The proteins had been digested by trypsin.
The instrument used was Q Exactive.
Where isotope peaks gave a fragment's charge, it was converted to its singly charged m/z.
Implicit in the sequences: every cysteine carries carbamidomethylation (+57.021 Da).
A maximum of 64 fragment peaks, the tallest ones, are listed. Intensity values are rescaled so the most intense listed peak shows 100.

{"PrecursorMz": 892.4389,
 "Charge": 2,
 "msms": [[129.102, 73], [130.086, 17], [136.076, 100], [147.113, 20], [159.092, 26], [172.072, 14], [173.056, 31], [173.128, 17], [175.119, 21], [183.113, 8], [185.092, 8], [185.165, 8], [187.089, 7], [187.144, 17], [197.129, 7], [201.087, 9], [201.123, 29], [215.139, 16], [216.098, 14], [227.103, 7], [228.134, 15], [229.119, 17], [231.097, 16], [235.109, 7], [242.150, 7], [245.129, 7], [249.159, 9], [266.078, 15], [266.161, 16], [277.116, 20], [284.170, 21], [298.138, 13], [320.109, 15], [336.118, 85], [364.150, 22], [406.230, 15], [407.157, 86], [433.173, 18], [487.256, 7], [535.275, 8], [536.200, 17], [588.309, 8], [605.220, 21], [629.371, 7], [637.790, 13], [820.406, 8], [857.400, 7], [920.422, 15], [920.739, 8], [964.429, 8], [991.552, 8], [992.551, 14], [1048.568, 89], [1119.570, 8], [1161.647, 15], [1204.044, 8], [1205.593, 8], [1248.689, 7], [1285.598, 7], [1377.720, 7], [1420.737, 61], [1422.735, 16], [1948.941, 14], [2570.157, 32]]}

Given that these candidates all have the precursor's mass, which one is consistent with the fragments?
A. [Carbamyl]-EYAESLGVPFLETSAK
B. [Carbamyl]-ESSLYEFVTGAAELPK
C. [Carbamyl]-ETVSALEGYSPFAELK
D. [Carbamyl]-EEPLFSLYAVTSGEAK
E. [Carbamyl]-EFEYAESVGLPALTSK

Answer: A
Matched ions (b and y): 12 for A, 2 for B, 2 for C, 2 for D and 2 for E.

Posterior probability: 90%
Peak assignments:
ion	m/z
Imm-Y	136.076
y10	1048.568
b3	407.157
b2	336.118
y1-H2O	129.102
b1	173.056
y2-NH3	201.123
int(YAE)	364.150
b5-H2O	605.220
y1	147.113
y1-NH3	130.086
b4	536.200
int(ET)	231.097
y4	406.230
y11	1161.647
int(AE)	201.087
y5	535.275
y9	991.552
y12	1248.689
int(VP)	197.129
int(YA)	235.109
y13	1377.720
int(PF)	245.129
int(PFLE)	487.256